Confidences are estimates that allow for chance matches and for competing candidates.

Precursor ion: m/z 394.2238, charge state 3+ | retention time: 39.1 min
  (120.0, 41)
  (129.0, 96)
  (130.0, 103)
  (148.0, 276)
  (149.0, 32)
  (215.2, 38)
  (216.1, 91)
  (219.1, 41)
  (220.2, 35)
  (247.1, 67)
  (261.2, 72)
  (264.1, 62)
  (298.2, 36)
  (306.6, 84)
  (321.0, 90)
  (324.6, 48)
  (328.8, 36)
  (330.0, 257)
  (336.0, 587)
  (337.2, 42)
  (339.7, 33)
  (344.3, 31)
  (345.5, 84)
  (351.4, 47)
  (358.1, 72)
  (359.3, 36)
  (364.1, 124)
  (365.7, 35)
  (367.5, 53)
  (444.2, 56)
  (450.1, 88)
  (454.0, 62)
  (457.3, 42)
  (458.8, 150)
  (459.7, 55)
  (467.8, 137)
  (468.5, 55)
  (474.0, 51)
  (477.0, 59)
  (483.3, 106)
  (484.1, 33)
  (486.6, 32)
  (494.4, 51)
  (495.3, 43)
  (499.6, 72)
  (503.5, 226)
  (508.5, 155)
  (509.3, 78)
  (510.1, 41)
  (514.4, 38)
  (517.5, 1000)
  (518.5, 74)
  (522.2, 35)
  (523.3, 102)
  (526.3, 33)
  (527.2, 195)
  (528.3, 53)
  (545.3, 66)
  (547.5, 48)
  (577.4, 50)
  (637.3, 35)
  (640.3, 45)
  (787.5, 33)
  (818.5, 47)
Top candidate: SKKLSDKFVE, probability 0.99
PTMs: none; Chemical formula: C53H89N13O17; Mass error: -0.3 ppm; Backbone bonds with an ion: 8 of 9; Protein match: Uncharacterized protein C458.02c (SPAC458.02c, Q9P3W6); Location: 176-185; Organism: Schizosaccharomyces pombe; Precursor neutral mass: 1179.650 Da; Stretches of unproven order: S1-K2
Peaks accounted for: 120.0 (imm F) | 130.0 (y1-H2O) | 148.0 (y1) | 216.1 (b2) | 247.1 (y2) | 330.0 (b6^2) | 344.3 (b3) | 345.5 (b9^3) | 457.3 (b4) | 458.8 (b8-H2O^2) | 467.8 (b8^2) | 483.3 (y8^2) | 508.5 (b9-H2O^2) | 517.5 (b9^2) | 522.2 (y4) | 527.2 (b5-NH3) | 528.3 (b5-NH3+i) | 637.3 (y5) | 787.5 (b7)

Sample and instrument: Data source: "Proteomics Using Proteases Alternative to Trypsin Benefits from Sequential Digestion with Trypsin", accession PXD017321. The biological material was derived from Schizosaccharomyces pombe OY26. Recorded for this sample: strain: oy26; material: whole cell lysate; extract: in-gel digest with GluC. Digest: Glu-C. Instrument: LTQ Orbitrap Elite; fragmentation: CID. The fragment scans are low resolution (about ±0.5 m/z).